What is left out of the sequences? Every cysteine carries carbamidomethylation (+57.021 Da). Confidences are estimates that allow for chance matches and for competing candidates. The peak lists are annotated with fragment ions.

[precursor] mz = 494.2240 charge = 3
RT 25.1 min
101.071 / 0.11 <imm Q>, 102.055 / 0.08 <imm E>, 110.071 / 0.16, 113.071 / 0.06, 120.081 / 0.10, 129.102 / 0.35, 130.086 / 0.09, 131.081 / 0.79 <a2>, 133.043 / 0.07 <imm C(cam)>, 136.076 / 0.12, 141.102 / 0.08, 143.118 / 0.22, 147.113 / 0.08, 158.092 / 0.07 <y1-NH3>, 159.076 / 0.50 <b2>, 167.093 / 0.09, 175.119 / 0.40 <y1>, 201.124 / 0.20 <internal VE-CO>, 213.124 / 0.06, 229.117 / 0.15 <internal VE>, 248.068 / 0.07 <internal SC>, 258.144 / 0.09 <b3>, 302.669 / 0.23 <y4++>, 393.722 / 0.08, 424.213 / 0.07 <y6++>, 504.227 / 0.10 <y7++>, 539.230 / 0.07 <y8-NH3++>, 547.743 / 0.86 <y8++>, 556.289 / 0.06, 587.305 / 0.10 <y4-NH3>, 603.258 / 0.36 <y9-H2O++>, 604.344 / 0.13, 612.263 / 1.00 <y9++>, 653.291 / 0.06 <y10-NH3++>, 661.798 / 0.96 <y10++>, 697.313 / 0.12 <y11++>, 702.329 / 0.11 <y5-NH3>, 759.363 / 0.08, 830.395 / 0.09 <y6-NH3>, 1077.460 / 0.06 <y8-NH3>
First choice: SAVESCQDSWRR - confident, 99%
Formula: C59H93N21O22S
Error: -1.6 ppm
Bond coverage: 8 of 11
Measured neutral mass: 1479.650 Da

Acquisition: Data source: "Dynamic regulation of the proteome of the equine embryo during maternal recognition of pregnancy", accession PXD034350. The sample was prepared from Equus caballus. Sample details: material: embryo (conceptus). Digest: trypsin. The spectra come from Q Exactive HF, and fragmentation was by HCD.